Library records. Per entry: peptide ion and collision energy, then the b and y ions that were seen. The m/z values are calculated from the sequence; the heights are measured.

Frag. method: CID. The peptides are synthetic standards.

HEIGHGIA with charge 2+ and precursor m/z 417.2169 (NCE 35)
203.139 / 2.0 <y2>,
260.160 / 2.0 <y3>,
267.109 / 6.0 <b2>,
287.640 / 4.0 <b5(2+)>,
316.151 / 43.0 <b6(2+)>,
372.693 / 100.0 <b7(2+)>,
380.193 / 2.0 <b3>,
397.219 / 2.0 <y4>,
437.214 / 1.0 <b4>,
454.241 / 2.0 <y5>,
567.325 / 6.0 <y6>,
574.273 / 10.0 <b5>,
631.295 / 12.0 <b6>,
696.367 / 5.0 <y7>,
744.379 / 2.0 <b7>

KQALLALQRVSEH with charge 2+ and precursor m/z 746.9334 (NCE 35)
257.161 / 5.7 <b2>,
285.119 / 7.6 <y2>,
313.205 / 15.1 <b6(2+)>,
328.198 / 18.9 <b3>,
369.747 / 11.3 <b7(2+)>,
372.151 / 7.6 <y3>,
378.193 / 11.3 <y6(2+)>,
441.282 / 5.7 <b4>,
471.220 / 11.3 <y4>,
554.366 / 56.6 <b5>,
561.361 / 24.5 <b10(2+)>,
604.877 / 15.1 <b11(2+)>,
625.403 / 15.1 <b6>,
627.321 / 56.6 <y5>,
669.399 / 100.0 <b12(2+)>,
682.886 / 98.1 <y12(2+)>,
738.487 / 30.2 <b7>,
755.379 / 45.3 <y6>,
866.546 / 28.3 <b8>,
868.464 / 43.4 <y7>,
939.501 / 86.8 <y8>,
1022.647 / 26.4 <b9>,
1052.585 / 45.3 <y9>,
1121.715 / 47.2 <b10>,
1165.669 / 32.1 <y10>,
1208.747 / 17.0 <b11>,
1236.706 / 37.7 <y11>,
1337.790 / 92.4 <b12>

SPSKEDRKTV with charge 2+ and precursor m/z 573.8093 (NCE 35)
185.092 / 13.5 <b2>,
219.134 / 13.5 <y2>,
272.124 / 4.1 <b3>,
347.229 / 4.1 <y3>,
400.219 / 16.2 <b4>,
438.251 / 2.7 <y7(2+)>,
464.746 / 100.0 <b8(2+)>,
481.767 / 66.2 <y8(2+)>,
503.330 / 25.7 <y4>,
515.270 / 50.0 <b9(2+)>,
529.262 / 16.2 <b5>,
530.293 / 24.3 <y9(2+)>,
618.357 / 21.6 <y5>,
644.289 / 28.4 <b6>,
747.400 / 41.9 <y6>,
800.390 / 8.1 <b7>,
875.495 / 14.9 <y7>,
928.485 / 9.5 <b8>,
962.527 / 13.5 <y8>,
1029.532 / 2.7 <b9>

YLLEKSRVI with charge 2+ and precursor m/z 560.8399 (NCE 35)
231.170 / 2.0 <y2>,
277.155 / 48.0 <b2>,
301.703 / 6.0 <y5(2+)>,
366.224 / 6.0 <y6(2+)>,
387.271 / 11.0 <y3>,
390.239 / 13.0 <b3>,
422.766 / 100.0 <y7(2+)>,
445.758 / 33.0 <b7(2+)>,
474.303 / 64.0 <y4>,
479.308 / 36.0 <y8(2+)>,
495.293 / 20.0 <b8(2+)>,
519.281 / 12.0 <b4>,
602.398 / 70.0 <y5>,
647.376 / 3.0 <b5>,
731.441 / 69.0 <y6>,
734.408 / 3.0 <b6>,
844.525 / 71.0 <y7>,
890.509 / 5.0 <b7>

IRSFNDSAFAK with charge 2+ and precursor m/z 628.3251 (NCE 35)
218.150 / 11.0 <y2>,
270.192 / 4.0 <b2>,
357.224 / 2.0 <b3>,
365.218 / 14.0 <y3>,
436.255 / 5.0 <y4>,
446.220 / 3.0 <b8(2+)>,
519.754 / 6.0 <b9(2+)>,
523.287 / 80.0 <y5>,
555.272 / 2.0 <b10(2+)>,
571.783 / 2.0 <y10(2+)>,
618.336 / 9.0 <b5>,
638.314 / 3.0 <y6>,
733.363 / 100.0 <b6>,
752.357 / 2.0 <y7>,
820.395 / 8.0 <b7>,
891.432 / 49.0 <b8>,
899.426 / 3.0 <y8>,
986.458 / 18.0 <y9>,
1038.500 / 59.0 <b9>,
1109.537 / 62.0 <b10>

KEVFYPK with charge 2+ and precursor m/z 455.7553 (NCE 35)
147.113 / 5.0 <y1>,
244.166 / 31.0 <y2>,
258.145 / 3.0 <b2>,
357.213 / 6.0 <b3>,
407.229 / 11.0 <y3>,
504.282 / 7.0 <b4>,
554.297 / 12.0 <y4>,
653.366 / 42.0 <y5>,
667.345 / 40.0 <b5>,
764.398 / 16.0 <b6>,
782.408 / 100.0 <y6>

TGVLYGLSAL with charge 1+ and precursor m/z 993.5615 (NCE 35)
403.255 / 3.1 <y4>,
460.277 / 4.6 <y5>,
534.292 / 18.5 <b5>,
591.314 / 10.8 <b6>,
623.340 / 36.9 <y6>,
704.398 / 63.1 <b7>,
736.424 / 20.0 <y7>,
791.430 / 46.1 <b8>,
835.492 / 3.1 <y8>,
862.467 / 100.0 <b9>

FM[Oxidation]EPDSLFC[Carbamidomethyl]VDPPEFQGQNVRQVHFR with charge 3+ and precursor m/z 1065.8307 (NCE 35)
424.154 / 1.0 <b3>,
758.400 / 3.0 <y12(2+)>,
836.349 / 2.0 <b7>,
871.448 / 2.0 <y14(2+)>,
919.974 / 100.0 <y15(2+)>,
977.488 / 7.0 <y16(2+)>,
983.418 / 2.0 <b8>,
1027.022 / 3.0 <y17(2+)>,
1107.037 / 6.0 <y18(2+)>,
1180.571 / 10.0 <y19(2+)>,
1242.517 / 2.0 <b10>,
1280.629 / 4.0 <y21(2+)>,
1357.544 / 15.0 <b11>,
1386.669 / 12.0 <y23(2+)>,
1451.190 / 4.0 <y24(2+)>

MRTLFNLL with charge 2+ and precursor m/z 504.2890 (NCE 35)
245.186 / 8.0 <y2>,
288.149 / 5.0 <b2>,
359.229 / 5.0 <y3>,
382.200 / 3.0 <b6(2+)>,
389.197 / 2.0 <b3>,
438.742 / 100.0 <b7(2+)>,
649.349 / 11.0 <b5>,
720.429 / 4.0 <y6>,
763.392 / 16.0 <b6>,
876.476 / 30.0 <b7>

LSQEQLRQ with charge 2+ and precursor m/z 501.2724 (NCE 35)
147.076 / 13.0 <y1>,
201.123 / 13.0 <b2>,
272.664 / 2.0 <y4(2+)>,
303.178 / 96.0 <y2>,
329.182 / 8.0 <b3>,
401.214 / 88.0 <y6(2+)>,
416.262 / 59.0 <y3>,
428.238 / 21.0 <b7(2+)>,
444.730 / 36.0 <y7(2+)>,
458.225 / 22.0 <b4>,
544.320 / 54.0 <y4>,
586.283 / 20.0 <b5>,
673.363 / 72.0 <y5>,
699.367 / 30.0 <b6>,
801.421 / 39.0 <y6>,
855.468 / 100.0 <b7>,
888.453 / 15.0 <y7>

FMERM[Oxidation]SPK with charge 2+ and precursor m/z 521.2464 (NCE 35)
244.166 / 45.0 <y2>,
279.116 / 25.0 <b2>,
317.671 / 15.0 <y5(2+)>,
331.198 / 15.0 <y3>,
382.192 / 15.0 <y6(2+)>,
408.159 / 25.0 <b3>,
448.194 / 45.0 <b7(2+)>,
478.233 / 20.0 <y4>,
564.260 / 20.0 <b4>,
634.334 / 40.0 <y5>,
711.295 / 10.0 <b5>,
763.377 / 45.0 <y6>,
798.327 / 100.0 <b6>,
895.380 / 15.0 <b7>

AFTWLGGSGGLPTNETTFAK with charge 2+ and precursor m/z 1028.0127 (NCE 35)
365.218 / 2.0 <y3>,
466.266 / 2.0 <y4>,
506.240 / 1.0 <b4>,
567.314 / 4.0 <y5>,
619.324 / 5.0 <b5>,
676.345 / 2.0 <b6>,
696.356 / 2.0 <y6>,
733.367 / 2.0 <b7>,
775.396 / 3.0 <y16(2+)>,
810.399 / 3.0 <y7>,
820.399 / 4.0 <b8>,
868.436 / 10.0 <y17(2+)>,
877.420 / 2.0 <b9>,
911.447 / 2.0 <y8>,
918.960 / 7.0 <y18(2+)>,
934.442 / 5.0 <b10>,
1008.500 / 100.0 <y9>,
1047.526 / 20.0 <b11>,
1121.584 / 8.0 <y10>,
1178.605 / 14.0 <y11>,
1235.627 / 23.0 <y12>,
1245.626 / 1.0 <b13>,
1322.659 / 10.0 <y13>,
1379.680 / 12.0 <y14>,
1436.702 / 36.0 <y15>,
1488.712 / 3.0 <b15>,
1549.786 / 7.0 <y16>,
1589.759 / 2.0 <b16>,
1690.807 / 2.0 <b17>,
1837.875 / 3.0 <b18>,
1908.913 / 2.0 <b19>